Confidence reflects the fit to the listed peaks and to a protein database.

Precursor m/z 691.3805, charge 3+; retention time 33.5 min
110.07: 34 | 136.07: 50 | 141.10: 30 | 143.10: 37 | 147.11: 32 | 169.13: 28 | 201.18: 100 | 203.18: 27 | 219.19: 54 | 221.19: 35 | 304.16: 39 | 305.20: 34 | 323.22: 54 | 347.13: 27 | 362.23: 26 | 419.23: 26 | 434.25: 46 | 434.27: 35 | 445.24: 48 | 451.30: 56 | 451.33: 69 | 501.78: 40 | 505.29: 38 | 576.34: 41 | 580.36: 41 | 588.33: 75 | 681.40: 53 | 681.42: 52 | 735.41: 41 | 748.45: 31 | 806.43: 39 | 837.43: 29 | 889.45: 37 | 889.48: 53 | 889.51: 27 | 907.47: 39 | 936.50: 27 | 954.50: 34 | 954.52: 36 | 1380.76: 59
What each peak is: 451.33 y1 +K[iTRAQ8plex], 580.36 y2 +E, 681.42 y3 +T, 588.33 b3 +[iTRAQ8plex]-GPE, 735.41 b4 +F, 806.43 b5 +A, 907.47 b6 +T, 936.50 y6-NH3, 889.48 b6-H2O
Ranking: {"[iTRAQ8plex]-GPEFATIVNSATEK[iTRAQ8plex]": 0.99}
Formula: C78[13C]14H150N22[15N]2O29 | Precursor error: -10.3 ppm | Explained intensity: 26% | Bonds covered: 7 of 13 | Precursor neutral mass: 2071.120 Da | Order not shown by the fragments: G1-E3, I7-A11

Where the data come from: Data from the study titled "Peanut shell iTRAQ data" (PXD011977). Taxon: Arachis hypogaea. Sample details: run type: fraction series; material: shell; extract: high-pH reversed-phase peptide fraction; itraq channels: mixed treatment conditions. The proteins had been digested by trypsin. Acquisition instrument: TripleTOF 5600.